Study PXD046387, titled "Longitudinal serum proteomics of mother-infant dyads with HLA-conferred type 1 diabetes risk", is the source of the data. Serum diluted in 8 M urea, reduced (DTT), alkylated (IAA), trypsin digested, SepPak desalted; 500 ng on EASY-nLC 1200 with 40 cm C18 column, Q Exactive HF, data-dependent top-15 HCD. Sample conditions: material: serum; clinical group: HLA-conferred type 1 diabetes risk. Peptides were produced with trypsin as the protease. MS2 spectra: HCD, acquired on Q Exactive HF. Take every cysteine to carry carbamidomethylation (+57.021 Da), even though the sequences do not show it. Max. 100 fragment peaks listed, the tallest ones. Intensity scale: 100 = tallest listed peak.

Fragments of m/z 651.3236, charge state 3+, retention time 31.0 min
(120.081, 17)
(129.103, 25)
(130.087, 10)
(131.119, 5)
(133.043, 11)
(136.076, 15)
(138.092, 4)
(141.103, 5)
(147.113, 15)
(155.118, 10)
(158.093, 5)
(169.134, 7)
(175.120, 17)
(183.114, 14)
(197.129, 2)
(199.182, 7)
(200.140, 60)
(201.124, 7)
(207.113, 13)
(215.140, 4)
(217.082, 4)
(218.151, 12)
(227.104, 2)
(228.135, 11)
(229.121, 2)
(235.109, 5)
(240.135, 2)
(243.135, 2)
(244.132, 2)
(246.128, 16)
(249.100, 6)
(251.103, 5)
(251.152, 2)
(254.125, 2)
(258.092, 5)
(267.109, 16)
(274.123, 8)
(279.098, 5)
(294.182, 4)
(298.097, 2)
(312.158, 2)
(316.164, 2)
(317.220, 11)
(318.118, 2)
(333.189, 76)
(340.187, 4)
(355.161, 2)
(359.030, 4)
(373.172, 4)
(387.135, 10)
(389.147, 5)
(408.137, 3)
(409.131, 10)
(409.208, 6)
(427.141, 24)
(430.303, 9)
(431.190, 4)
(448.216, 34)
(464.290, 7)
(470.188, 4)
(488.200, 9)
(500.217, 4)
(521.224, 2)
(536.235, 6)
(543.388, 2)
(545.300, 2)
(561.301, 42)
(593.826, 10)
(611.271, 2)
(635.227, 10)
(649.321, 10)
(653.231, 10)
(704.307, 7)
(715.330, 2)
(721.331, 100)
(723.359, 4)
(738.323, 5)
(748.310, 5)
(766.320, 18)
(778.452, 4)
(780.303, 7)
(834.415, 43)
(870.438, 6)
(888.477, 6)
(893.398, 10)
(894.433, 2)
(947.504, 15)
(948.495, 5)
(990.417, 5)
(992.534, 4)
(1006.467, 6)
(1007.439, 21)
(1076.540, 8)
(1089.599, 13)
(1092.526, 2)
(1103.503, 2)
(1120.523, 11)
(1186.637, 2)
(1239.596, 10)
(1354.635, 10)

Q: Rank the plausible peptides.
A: EHCPELPPVDNSIFVAK (prob. 99%)

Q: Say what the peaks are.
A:
- 120.081: immonium F
- 129.103: y1-H2O
- 130.087: y1-NH3
- 133.043: immonium C(cam)
- 147.113: y1
- 200.140: y2-H2O
- 201.124: y2-NH3
- 218.151: y2
- 249.100: b2-H2O
- 267.109: b2
- 294.182: internal-PPV
- 312.158: internal-PVD
- 317.220: y3
- 318.118: b5-H2O(2+)
- 340.187: internal-PEL
- 387.135: internal-CPE
- 409.131: b3-H2O
- 409.208: internal-PPVD
- 427.141: b3
- 464.290: y4
- 500.217: internal-CPEL
- 545.300: y10(2+)
- 593.826: y11(2+)
- 635.227: b5-H2O
- 653.231: b5
- 738.323: a6
- 748.310: b6-H2O
- 766.320: b6
- 778.452: y7
- 834.415: y15-H2O(2+)
- 894.433: b16-H2O(2+)
- 992.534: y9
- 1089.599: y10
- 1186.637: y11

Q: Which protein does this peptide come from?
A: C4b-binding protein beta chain (C4BPB, P20851), residues 21 to 37.

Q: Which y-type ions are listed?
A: y1, y2, y3, y4, y7, y9, y10 and y11.

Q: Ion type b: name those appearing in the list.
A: b2, b3, b5 and b6.

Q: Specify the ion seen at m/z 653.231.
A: The identity of the m/z 653.231 peak is b5: the first 5 residues (EHCPE), charge 1+.